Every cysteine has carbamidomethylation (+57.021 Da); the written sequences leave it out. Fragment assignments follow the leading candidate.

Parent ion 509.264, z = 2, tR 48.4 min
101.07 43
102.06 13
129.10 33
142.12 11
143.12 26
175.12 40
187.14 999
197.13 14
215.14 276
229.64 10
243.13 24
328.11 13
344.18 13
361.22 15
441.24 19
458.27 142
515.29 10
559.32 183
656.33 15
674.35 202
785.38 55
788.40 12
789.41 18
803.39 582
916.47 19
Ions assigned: y1 +R (175.12) | y3 +SV (361.22) | y4 +P (458.27) | y4^2+ (229.64) | y5 +T (559.32) | y6 +D (674.35) | y7 +E (803.39) | y8 +L (916.47) | b2 +TL (215.14) | b3 +E (344.18) | y4-NH3 (441.24) | y6-H2O (656.33) | y7-H2O (785.38) | b2-H2O (197.13) | a2 (187.14) | internal-LE (243.13) | immonium E (102.06)
Proposed peptides: {"TLEDTPSVR": "99%"}
Modifications: none | Explained intensity: 94% | Cleavages seen: 7 of 8 | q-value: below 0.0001 | Observed mass: 1016.513 Da

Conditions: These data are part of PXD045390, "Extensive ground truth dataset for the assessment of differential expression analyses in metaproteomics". The protease used was trypsin. Fragmentation: HCD; instrument: Orbitrap Exploris 480.